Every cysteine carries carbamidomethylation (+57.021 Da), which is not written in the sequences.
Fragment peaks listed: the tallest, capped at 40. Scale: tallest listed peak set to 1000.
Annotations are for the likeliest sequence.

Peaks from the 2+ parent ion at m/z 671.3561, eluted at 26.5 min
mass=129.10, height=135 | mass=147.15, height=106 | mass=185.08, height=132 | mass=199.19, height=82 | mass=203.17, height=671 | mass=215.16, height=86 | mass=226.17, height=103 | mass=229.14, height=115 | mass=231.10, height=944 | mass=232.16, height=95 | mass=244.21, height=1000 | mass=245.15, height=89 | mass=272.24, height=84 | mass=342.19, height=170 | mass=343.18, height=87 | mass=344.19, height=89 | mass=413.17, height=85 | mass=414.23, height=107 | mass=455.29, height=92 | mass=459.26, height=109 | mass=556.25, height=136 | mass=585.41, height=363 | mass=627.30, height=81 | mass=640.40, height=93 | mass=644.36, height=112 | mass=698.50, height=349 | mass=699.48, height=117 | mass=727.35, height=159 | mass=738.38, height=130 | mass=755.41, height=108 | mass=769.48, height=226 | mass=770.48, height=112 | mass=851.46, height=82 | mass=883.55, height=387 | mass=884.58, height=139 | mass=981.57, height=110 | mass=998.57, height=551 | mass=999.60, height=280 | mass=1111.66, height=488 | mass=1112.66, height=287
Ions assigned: y1 +K = 147.15, y2 +P = 244.21, y5 +NNI = 585.41, y6 +I = 698.50, y7 +A = 769.48, y8 +N = 883.55, y9 +D = 998.57, y10 +L = 1111.66, b2 +TE = 231.10, b3 +L = 344.19, b4 +D = 459.26, b6 +NA = 644.36, y1-H2O = 129.10, y2-H2O = 226.17, y9-NH3 = 981.57, b5-NH3 = 556.25, b6-NH3 = 627.30, a2 = 203.17, y6 isotope = 699.48, y7 isotope = 770.48, y8 isotope = 884.58, y9 isotope = 999.60, y10 isotope = 1112.66
Candidate: TELDNAINNIPK
Confidence: 0.99
PTMs: none | Calculated monoisotopic mass: 1340.6936 Da | Error: +3.0 ppm | Share of listed intensity explained: 79% | Bond coverage: 8 of 11 | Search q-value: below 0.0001 | Taxon: Nitrosopumilus maritimus

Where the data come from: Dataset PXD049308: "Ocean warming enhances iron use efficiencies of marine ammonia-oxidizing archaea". Taxonomy: Nitrosopumilus maritimus SCM1. Experimental condition: strain: SCM1; material: whole cells; medium: trace metal clean medium with 1 mM ammonia. Enzyme: trypsin. Run on Orbitrap Fusion. Fragments were measured at unit resolution, so match them within 0.5 m/z.